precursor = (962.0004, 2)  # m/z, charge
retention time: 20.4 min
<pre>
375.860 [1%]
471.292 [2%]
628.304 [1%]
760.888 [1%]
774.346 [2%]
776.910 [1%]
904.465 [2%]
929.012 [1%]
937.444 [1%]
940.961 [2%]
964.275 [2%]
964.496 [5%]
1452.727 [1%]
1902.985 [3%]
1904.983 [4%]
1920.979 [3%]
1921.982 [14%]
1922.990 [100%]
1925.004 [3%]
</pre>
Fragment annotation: {"y4": 471.29, "b6": 628.30, "b7-NH3": 774.35, "b8": 904.47, "b12": 1452.73, "precursor": 1922.99}
Best candidate: [+57.0215]-GGSIQQYIYKQEPVQK
Match confidence: unlikely, 30%
Measured neutral mass: 1921.986 Da

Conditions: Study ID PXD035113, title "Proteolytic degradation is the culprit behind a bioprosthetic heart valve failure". The sample was prepared from Homo sapiens. Proteolysis: trypsin. The mass spectrometer used for acquisition was maXis.